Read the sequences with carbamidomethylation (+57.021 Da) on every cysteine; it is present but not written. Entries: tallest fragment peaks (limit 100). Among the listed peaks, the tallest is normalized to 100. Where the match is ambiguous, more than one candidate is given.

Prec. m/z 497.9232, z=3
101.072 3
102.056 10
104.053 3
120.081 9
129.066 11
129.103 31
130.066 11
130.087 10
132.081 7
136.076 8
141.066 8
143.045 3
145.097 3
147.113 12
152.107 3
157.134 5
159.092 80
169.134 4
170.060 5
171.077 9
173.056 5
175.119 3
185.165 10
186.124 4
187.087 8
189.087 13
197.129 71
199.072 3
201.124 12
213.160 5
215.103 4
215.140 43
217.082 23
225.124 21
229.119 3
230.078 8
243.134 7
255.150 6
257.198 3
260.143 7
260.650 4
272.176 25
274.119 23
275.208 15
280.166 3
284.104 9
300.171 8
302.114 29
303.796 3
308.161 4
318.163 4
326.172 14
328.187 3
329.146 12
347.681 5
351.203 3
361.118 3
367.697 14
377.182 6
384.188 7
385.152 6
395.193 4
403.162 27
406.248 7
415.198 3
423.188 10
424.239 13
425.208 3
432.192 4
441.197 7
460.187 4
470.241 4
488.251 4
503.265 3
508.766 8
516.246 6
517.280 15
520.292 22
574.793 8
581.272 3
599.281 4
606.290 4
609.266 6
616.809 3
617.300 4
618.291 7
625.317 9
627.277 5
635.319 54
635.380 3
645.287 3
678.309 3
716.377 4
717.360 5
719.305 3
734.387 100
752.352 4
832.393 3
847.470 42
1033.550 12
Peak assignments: 147.113 y1 | 275.208 y2 | 406.248 y3 | 520.292 y4 | 260.650 y4^2 | 635.319 y5 | 318.163 y5^2 | 734.387 y6 | 367.697 y6^2 | 847.470 y7 | 424.239 y7^2 | 1033.550 y8 | 517.280 y8^2 | 574.793 y9^2 | 625.317 y10^2 | 243.134 b2 | 645.287 b5 | 129.103 y1-H2O | 130.087 y1-NH3 | 257.198 y2-H2O | 503.265 y4-NH3 | 618.291 y5-NH3 | 716.377 y6-H2O | 717.360 y6-NH3 | 508.766 y8-NH3^2 | 616.809 y10-NH3^2 | 225.124 b2-H2O | 326.172 b3-H2O | 441.197 b4-H2O | 627.277 b5-H2O | 102.056 a1 | 215.140 a2 | 185.165 IV-CO internal | 189.087 TD-CO internal | 199.072 TD-H2O internal | 213.160 IV internal | 215.103 VD internal | 217.082 TD internal | 230.078 DN internal | 260.143 MK internal | 272.176 WI-CO internal | 274.119 DW-CO internal | 300.171 WI internal | 302.114 DW internal | 328.187 IVD internal | 329.146 VDN internal | 361.118 DNM internal | 385.152 TDW-H2O internal | 403.162 TDW internal | 415.198 DWI internal | 460.187 VDNM internal | 516.246 LTDW internal | 104.053 imm. M | 159.092 imm. W
Call: ELTDWIVDNMKK (confidence 0.99)
Molecular formula: C66H106N16O21S
Precursor mass error: +2.6 ppm
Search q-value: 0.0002
Measured neutral mass: 1490.748 Da

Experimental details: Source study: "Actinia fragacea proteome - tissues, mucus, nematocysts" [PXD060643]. Source species: Actinia fragacea. Conditions of this sample: extract: SDT buffer protein extract, trypsin digest. The proteins had been digested by trypsin. Data were collected with HCD fragmentation on Q Exactive HF.